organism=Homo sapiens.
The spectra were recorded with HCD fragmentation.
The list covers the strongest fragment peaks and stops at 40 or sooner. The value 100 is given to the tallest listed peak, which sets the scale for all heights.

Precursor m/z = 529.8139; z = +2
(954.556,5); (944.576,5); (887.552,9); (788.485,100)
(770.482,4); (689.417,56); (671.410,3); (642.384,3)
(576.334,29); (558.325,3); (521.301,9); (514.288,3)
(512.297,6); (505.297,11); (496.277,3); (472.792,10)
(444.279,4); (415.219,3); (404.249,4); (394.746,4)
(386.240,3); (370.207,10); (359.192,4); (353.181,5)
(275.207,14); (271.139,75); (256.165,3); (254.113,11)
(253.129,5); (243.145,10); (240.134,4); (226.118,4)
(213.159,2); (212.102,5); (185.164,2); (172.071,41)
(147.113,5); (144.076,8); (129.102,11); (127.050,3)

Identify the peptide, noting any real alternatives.
NGVVLATEKK
How sure: firm

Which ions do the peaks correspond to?
129.102 y1-H2O; 144.076 a2; 147.113 y1; 172.071 b2; 185.164 internal VL-CO; 213.159 internal VL; 243.145 a3; 253.129 b3-H2O; 254.113 b3-NH3; 256.165 internal GVV; 271.139 b3; 275.207 y2; 353.181 b4-NH3; 359.192 internal TEK; 370.207 b4; 386.240 y3-H2O; 394.746 y7++; 404.249 y3; 415.219 internal LATE; 444.279 y8++; 472.792 y9++; 505.297 y4; 521.301 parent-NH3++; 558.325 y5-H2O; 576.334 y5; 671.410 y6-H2O; 689.417 y6; 770.482 y7-H2O; 788.485 y7; 887.552 y8; 944.576 y9